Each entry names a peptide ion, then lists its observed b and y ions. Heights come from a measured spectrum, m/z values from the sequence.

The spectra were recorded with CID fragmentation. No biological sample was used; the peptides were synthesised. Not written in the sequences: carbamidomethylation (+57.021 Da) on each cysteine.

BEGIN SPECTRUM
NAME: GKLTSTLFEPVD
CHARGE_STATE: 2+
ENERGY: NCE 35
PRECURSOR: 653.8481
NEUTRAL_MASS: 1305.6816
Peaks
330.166,0.050 y3
400.255,0.010 b4
459.209,0.020 y4
487.287,0.010 b5
537.795,0.020 b10^2+
587.329,0.110 b11^2+
588.335,0.110 b6
606.277,0.030 y5
625.337,1.000 y11^2+
701.419,0.020 b7
719.361,0.010 y6
820.409,0.010 y7
848.488,0.060 b8
977.530,0.100 b9
END SPECTRUM

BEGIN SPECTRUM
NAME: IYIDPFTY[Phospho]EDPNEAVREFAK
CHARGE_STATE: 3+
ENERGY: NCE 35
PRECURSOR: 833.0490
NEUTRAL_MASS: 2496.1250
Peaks
277.155,0.140 b2
390.239,0.030 b3
505.266,0.090 b4
580.807,0.130 y10^2+
602.318,0.010 b5
638.320,0.020 y11^2+
650.362,0.020 y5
702.841,0.020 y12^2+
749.430,0.020 y6
820.468,0.010 y7
824.356,0.020 y13^2+
874.880,0.060 y14^2+
948.414,0.280 y15^2+
996.941,0.550 y16^2+
1054.454,0.750 y17^2+
1063.553,0.010 y9
1110.996,1.000 y18^2+
1160.606,0.060 y10
1176.017,0.010 b19^2+
1192.528,0.090 y19^2+
1337.534,0.030 b10
END SPECTRUM

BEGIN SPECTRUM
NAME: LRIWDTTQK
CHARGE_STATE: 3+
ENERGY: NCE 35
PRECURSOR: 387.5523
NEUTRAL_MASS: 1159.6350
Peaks
239.137,0.103 y4^2+
270.192,0.128 b2
285.182,0.333 b4^2+
296.650,0.026 y5^2+
342.695,0.436 b5^2+
376.219,1.000 y3
446.232,0.051 y7^2+
477.267,0.308 y4
507.772,0.051 b8^2+
524.283,0.051 y8^2+
569.356,0.077 b4
592.294,0.179 y5
684.383,0.077 b5
END SPECTRUM

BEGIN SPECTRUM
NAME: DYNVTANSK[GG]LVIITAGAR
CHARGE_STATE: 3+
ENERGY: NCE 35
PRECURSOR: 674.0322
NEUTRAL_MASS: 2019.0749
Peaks
246.156,0.070 y2
279.098,0.030 b2
294.677,0.010 y6^2+
303.178,0.520 y3
351.219,0.070 y7^2+
374.215,0.510 y4
393.140,0.110 b3
400.753,0.080 y8^2+
457.295,0.080 y9^2+
475.262,0.710 y5
492.209,0.270 b4
554.257,0.060 b9^2+
578.364,0.030 y10^2+
588.346,0.940 y6
593.257,0.120 b5
610.799,0.370 b10^2+
621.880,0.100 y11^2+
660.333,0.710 b11^2+
664.294,0.450 b6
678.902,0.080 y12^2+
701.430,0.660 y7
714.420,0.140 y13^2+
716.875,0.830 b12^2+
764.944,0.830 y14^2+
773.417,0.340 b13^2+
778.337,0.070 b7
800.499,0.260 y8
814.478,0.400 y15^2+
823.941,1.000 b14^2+
859.460,0.290 b15^2+
865.369,0.040 b8
871.500,0.380 y16^2+
887.970,0.170 b16^2+
913.583,0.060 y9
923.489,0.080 b17^2+
953.031,0.050 y17^2+
1107.506,0.010 b9
1220.591,0.070 b10
1319.659,0.080 b11
1432.743,0.020 b12
END SPECTRUM